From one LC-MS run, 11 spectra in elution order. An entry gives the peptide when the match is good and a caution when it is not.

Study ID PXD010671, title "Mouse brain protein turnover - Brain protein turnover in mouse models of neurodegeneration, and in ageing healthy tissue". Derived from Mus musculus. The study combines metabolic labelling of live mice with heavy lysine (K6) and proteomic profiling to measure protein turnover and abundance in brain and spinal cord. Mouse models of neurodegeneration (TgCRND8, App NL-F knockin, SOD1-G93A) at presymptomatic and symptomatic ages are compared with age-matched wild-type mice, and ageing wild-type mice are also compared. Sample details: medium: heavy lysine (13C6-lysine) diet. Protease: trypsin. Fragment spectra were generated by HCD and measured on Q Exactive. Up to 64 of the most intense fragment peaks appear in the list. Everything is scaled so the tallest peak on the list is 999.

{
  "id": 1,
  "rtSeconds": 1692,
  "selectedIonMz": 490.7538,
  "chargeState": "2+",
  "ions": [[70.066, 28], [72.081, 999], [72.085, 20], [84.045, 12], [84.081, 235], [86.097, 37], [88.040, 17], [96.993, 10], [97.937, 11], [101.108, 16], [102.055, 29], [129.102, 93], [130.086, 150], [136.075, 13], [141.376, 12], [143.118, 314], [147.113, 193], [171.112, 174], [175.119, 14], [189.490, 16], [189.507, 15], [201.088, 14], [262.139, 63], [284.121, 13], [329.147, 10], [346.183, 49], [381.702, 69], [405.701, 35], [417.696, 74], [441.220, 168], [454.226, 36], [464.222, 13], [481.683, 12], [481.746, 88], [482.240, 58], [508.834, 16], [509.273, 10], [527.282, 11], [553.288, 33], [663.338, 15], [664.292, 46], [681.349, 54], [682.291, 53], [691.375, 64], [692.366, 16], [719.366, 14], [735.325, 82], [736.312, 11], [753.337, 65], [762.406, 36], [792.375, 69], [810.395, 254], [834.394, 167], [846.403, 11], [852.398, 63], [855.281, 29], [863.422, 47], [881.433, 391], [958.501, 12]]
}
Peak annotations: 72.081: V immonium, 84.045: E-H2O immonium, 84.081: K-NH3 immonium, 86.097: L/I immonium, 101.108: K immonium, 102.055: E immonium, 129.102: y1-H2O, 130.086: y1-NH3, 143.118: a2, 147.113: y1, 171.112: b2, 201.088: int. AE, 284.121: y2, 329.147: int. AEQ, 405.701: y7(2+), 441.220: y8(2+), 454.226: y4, 481.746: parent-H2O(2+), 482.240: parent-NH3(2+), 509.273: b5-H2O, 527.282: b5, 663.338: y6-H2O, 681.349: y6, 810.395: y7, 834.394: b8, 863.422: y8-H2O, 881.433: y8
Best match: VAEQVGIDK + a sodium ion in place of a proton (+21.982 Da) (site open)
P(correct): 90%
Alternative assignments: -
Protein match: Clathrin coat assembly protein AP180 (Snap91, Q61548)

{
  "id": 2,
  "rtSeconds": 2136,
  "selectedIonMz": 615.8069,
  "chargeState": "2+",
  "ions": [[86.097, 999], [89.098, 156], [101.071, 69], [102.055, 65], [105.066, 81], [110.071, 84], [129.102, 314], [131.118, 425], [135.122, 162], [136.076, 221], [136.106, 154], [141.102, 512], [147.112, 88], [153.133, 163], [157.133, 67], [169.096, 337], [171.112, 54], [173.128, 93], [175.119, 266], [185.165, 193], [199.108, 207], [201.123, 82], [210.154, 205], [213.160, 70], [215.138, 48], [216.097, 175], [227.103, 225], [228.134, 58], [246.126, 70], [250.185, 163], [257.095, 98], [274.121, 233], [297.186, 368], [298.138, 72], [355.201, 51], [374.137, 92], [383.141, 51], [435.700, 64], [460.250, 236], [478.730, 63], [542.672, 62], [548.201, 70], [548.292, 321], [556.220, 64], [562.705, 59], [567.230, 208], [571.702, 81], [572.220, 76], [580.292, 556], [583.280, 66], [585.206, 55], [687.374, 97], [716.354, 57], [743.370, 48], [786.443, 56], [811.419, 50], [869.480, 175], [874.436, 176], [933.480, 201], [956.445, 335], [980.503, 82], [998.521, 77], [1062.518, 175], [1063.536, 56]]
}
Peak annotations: 86.097: L/I immonium, 102.055: E immonium, 135.122: y1-H2O, 136.076: Y immonium, 136.106: y1-NH3, 141.102: a2, 153.133: y1, 169.096: b2, 199.108: int. PE-CO, 210.154: y2, 227.103: int. PE, 228.134: int. NL, 297.186: y3, 298.138: b3, 374.137: int. PEM(ox), 460.250: y4, 548.292: y10-CH4SO(2+), 580.292: y10(2+), 687.374: y6, 786.443: y7, 869.480: y8-CH4SO, 933.480: y8, 998.521: y9-CH4SO, 1062.518: y9
Best match: APEM(ox)VNLYSGK(+6)
P(correct): 99%
Alternative assignments: -
Calculated mass: 1229.6058 Da; Cleavages seen: 9 of 10; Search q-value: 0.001; Protein match: AP2-associated protein kinase 1 (Aak1, Q3UHJ0)

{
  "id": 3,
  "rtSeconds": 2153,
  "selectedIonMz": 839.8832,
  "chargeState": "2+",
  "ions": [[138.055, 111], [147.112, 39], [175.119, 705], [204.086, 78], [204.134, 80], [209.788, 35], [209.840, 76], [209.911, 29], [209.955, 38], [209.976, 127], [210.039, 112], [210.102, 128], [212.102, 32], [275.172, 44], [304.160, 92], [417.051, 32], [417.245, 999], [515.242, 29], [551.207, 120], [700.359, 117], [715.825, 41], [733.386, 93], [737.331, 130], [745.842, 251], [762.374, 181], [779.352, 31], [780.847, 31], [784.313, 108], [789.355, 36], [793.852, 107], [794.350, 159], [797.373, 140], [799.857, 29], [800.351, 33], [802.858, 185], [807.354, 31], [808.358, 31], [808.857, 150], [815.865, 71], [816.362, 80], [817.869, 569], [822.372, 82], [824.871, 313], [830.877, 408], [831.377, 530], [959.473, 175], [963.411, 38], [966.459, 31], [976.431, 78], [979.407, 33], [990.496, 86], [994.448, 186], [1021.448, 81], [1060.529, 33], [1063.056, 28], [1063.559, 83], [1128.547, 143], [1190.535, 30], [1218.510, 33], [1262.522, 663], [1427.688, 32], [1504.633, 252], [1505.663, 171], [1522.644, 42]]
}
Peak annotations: 175.119: y1, 212.102: int. PN, 304.160: y2, 417.245: y3, 515.242: y4-NH3, 551.207: b5, 700.359: y6, 737.331: y14-NH3(2+), 745.842: y14(2+), 780.847: y15-NH3(2+), 789.355: y15(2+), 797.373: y7-NH3, 830.877: parent-H2O(2+), 831.377: parent-NH3(2+), 979.407: b10, 1128.547: y11, 1262.522: b13, 1504.633: b15
Best match: TSPNEGLSGNPADLER with a sodium ion in place of a proton (+21.982 Da) (unlocalised)
P(correct): 90%
Alternative assignments: -
Protein match: Plasma membrane calcium-transporting ATPase 1 (Atp2b1, G5E829)

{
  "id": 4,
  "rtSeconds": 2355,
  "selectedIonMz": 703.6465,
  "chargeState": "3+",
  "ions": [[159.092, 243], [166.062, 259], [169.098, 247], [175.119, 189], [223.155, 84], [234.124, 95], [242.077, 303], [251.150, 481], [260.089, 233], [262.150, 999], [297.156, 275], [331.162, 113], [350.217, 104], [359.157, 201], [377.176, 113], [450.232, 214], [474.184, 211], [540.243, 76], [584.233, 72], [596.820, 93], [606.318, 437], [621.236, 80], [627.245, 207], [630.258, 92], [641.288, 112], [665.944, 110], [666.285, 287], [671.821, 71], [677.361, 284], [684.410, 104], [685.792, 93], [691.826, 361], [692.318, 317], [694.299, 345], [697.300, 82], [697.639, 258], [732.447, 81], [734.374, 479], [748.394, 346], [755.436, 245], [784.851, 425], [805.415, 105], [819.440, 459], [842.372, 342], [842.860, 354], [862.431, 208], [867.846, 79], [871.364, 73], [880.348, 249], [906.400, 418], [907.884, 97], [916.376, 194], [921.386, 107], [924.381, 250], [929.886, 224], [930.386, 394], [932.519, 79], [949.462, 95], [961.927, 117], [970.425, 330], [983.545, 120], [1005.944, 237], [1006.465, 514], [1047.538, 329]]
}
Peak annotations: none made
Best match: unassigned

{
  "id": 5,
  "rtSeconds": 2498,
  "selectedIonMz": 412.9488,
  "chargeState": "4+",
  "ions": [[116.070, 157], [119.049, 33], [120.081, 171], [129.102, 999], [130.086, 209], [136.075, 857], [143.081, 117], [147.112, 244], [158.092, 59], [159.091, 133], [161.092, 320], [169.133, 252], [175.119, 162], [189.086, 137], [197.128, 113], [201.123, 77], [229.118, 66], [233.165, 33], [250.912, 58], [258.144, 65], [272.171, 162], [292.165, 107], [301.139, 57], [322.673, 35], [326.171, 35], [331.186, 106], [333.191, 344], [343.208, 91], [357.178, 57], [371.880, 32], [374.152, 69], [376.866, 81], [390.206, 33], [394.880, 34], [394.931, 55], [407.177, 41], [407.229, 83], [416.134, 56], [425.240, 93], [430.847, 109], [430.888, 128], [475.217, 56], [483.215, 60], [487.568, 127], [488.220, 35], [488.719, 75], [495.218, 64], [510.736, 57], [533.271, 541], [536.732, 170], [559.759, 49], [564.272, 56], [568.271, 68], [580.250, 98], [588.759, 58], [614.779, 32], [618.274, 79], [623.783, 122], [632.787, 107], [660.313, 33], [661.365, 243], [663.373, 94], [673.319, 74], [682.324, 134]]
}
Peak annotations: 129.102: y1-H2O, 130.086: y1-NH3, 147.112: y1, 161.092: a2, 189.086: b2, 258.144: a3, 483.215: y9(2+), 559.759: y11-NH3(2+), 568.271: y11(2+), 623.783: y12-H2O(2+), 632.787: y12(2+), 673.319: y13-H2O(2+), 682.324: y13(2+)
Best match: TSPVEGLPGTAPDLEK with a calcium ion in place of two protons (+37.947 Da); the site is not settled
P(correct): 40%
Alternative assignments: -

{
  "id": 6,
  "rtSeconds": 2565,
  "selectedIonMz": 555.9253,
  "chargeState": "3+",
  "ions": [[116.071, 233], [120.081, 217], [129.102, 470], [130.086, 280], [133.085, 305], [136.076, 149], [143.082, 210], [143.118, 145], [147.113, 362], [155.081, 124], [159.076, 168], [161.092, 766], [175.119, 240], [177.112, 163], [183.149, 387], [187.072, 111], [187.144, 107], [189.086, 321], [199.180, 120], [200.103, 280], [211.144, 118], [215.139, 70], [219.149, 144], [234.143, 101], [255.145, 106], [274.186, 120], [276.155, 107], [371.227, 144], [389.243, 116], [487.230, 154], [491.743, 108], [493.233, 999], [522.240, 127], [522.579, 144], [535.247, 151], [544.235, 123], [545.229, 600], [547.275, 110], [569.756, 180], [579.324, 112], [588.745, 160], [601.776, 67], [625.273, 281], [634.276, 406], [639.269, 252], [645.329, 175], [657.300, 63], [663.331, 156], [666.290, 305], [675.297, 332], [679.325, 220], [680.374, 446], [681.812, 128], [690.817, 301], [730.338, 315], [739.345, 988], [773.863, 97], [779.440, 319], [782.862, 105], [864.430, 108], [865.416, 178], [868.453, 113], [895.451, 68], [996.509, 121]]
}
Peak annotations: 129.102: y1-H2O, 130.086: y1-NH3, 147.113: y1, 161.092: a2, 189.086: b2, 276.155: y2, 371.227: y3-H2O, 389.243: y3, 493.233: y14(3+), 522.240: y15(3+), 522.579: y15(3+)+i, 569.756: y11(2+), 625.273: y12-H2O(2+), 634.276: y12(2+), 681.812: y13-H2O(2+), 690.817: y13(2+), 730.338: y14-H2O(2+), 739.345: y14(2+), 773.863: y15-H2O(2+), 782.862: y15(2+)
Best match: TSPIEGLSGNPADLEK plus a calcium ion in place of two protons (+37.947 Da), site not determined
P(correct): 90%
Alternative assignments: -
Protein match: Plasma membrane calcium-transporting ATPase 4 (Atp2b4, Q6Q477)

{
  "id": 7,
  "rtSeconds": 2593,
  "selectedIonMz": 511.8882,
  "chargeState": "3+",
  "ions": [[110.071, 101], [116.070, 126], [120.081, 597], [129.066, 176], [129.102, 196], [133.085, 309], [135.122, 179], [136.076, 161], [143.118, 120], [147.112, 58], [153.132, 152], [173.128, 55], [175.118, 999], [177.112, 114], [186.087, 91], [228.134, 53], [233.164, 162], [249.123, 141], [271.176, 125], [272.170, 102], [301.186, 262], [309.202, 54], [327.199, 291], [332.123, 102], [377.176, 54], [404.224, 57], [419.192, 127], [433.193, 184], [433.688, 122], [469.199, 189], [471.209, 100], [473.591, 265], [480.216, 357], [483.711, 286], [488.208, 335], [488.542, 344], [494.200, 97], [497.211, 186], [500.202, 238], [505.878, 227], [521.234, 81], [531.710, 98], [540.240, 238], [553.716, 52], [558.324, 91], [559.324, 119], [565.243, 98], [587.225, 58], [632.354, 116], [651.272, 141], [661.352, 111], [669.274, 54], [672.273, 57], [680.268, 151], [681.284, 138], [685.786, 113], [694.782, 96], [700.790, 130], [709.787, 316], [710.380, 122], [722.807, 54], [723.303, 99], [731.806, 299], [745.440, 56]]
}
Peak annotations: 129.066: b2, 136.076: Y immonium, 175.118: y1, 186.087: b3, 228.134: int. GGI, 377.176: y3, 469.199: y12(3+), 488.208: y13(3+), 488.542: y13(3+)+i, 494.200: y8-H2O(2+), 505.878: parent-H2O(3+), 540.240: y4, 553.716: y9(2+), 694.782: y12-NH3(2+), 722.807: y13-H2O(2+), 723.303: y13-NH3(2+), 731.806: y13(2+)
Best match: AGGIETIANEYSDR, carrying a calcium ion in place of two protons (+37.947 Da) at an undetermined site
P(correct): 90%
Alternative assignments: -
Protein match: Heat shock 70 kDa protein 4 (Hspa4, Q61316)

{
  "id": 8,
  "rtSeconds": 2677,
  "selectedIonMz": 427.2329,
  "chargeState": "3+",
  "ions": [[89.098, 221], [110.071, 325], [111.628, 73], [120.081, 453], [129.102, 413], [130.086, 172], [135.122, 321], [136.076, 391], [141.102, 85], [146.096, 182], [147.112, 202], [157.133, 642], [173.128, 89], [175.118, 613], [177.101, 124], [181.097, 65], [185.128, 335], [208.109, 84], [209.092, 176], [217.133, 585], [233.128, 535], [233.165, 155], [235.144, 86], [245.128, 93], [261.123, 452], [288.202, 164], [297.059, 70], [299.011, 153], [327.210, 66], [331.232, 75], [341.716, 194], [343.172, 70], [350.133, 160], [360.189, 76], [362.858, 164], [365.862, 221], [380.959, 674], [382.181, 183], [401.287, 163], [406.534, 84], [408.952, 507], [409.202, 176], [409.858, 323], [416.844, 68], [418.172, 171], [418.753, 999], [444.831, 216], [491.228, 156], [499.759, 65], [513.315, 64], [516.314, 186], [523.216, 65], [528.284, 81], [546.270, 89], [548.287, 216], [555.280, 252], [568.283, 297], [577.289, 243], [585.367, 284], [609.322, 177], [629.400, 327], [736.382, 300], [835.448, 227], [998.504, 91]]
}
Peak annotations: 110.071: H immonium, 120.081: F immonium, 135.122: y1-H2O, 136.076: Y immonium, 157.133: a2, 185.128: b2, 360.189: int. PYV, 365.862: y9(3+), 499.759: y8(2+), 528.284: y4, 548.287: y9(2+), 555.280: b10-H2O(2+), 568.283: int. PYVAH, 736.382: y6, 835.448: y7, 998.504: y8
Best match: IAPYVAHNFNK(+6)
P(correct): 60%
Alternative assignments: -

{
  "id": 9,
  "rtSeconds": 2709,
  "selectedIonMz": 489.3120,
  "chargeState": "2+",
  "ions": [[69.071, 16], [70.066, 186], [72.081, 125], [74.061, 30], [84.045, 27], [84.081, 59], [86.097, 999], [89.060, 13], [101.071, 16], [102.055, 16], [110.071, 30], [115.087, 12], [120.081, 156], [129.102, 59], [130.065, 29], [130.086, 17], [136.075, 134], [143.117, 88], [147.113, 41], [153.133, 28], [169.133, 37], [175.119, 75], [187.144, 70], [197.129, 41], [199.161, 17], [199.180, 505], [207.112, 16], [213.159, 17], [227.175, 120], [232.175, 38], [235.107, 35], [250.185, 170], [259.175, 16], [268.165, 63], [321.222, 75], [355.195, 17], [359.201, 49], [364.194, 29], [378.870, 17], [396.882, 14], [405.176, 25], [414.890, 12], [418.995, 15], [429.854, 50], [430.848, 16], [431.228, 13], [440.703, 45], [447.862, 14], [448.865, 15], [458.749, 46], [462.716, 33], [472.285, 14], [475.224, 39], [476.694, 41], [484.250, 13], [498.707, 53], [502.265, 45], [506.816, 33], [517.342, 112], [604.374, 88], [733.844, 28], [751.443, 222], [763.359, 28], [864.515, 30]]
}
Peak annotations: 70.066: P immonium, 72.081: V immonium, 86.097: L/I immonium, 120.081: F immonium, 153.133: y1, 169.133: int. PV-CO, 197.129: int. PV, 199.180: a2, 207.112: int. FS-CO, 227.175: b2, 232.175: y2-H2O, 235.107: int. FS, 250.185: y2, 259.175: y5(2+), 268.165: int. PVA, 321.222: y3, 355.195: int. SPVA, 431.228: int. FSPV, 517.342: y5, 604.374: y6, 751.443: y7
Best match: IIFSPVAPK(+6)
P(correct): 99%
Alternative assignments: -
Calculated mass: 976.6053 Da; Cleavages seen: 6 of 8; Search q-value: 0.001; Protein match: UDP-N-acetylglucosamine--peptide N-acetylglucosaminyltransferase 110 kDa subunit (Ogt, Q8CGY8)

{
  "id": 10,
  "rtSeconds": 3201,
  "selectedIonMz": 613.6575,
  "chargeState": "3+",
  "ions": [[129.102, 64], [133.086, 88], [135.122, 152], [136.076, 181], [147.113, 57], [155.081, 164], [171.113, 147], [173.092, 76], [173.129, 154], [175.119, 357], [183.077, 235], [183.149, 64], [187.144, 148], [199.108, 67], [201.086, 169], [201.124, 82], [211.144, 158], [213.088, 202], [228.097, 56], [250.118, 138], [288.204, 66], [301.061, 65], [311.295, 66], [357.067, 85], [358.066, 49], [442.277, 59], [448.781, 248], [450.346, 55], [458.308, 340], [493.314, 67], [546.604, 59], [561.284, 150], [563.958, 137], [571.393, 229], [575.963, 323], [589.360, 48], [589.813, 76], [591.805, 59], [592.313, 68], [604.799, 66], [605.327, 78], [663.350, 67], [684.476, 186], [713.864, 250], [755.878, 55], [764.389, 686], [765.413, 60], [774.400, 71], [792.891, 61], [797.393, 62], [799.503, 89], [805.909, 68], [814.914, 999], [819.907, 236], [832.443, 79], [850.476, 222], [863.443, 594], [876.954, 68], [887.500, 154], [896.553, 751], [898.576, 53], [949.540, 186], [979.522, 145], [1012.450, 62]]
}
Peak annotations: 175.119: y1, 183.149: a2, 211.144: b2, 288.204: y2, 575.963: y16(3+), 589.360: y5, 589.813: y11(2+), 663.350: y12(2+), 713.864: y13(2+), 755.878: y14-NH3(2+), 764.389: y14(2+), 805.909: y15-H2O(2+), 814.914: y15(2+), 863.443: y16(2+)
Best match: LPTTTFIGGPENTLSLR + a sodium ion in place of a proton (+21.982 Da) (site open)
P(correct): 90%
Alternative assignments: -
Protein match: 2-oxoglutarate dehydrogenase-like, mitochondrial (Ogdhl, E9Q7L0)

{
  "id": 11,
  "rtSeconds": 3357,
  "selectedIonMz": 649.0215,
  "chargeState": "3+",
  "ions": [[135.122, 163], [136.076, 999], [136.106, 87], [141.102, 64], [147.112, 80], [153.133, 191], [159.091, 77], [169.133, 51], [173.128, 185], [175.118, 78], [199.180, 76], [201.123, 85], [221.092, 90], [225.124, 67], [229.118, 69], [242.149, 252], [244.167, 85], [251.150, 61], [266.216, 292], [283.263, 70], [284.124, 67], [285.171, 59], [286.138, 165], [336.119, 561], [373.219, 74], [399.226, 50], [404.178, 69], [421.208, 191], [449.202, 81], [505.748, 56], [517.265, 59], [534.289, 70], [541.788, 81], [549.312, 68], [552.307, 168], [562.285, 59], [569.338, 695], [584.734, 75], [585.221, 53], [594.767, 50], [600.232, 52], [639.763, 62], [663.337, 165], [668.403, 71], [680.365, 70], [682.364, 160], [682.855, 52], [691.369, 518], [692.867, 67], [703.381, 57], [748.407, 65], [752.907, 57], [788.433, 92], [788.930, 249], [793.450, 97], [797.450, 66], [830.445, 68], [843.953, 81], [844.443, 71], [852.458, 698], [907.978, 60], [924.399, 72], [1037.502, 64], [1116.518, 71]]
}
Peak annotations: none made
Best match: no peptide assigned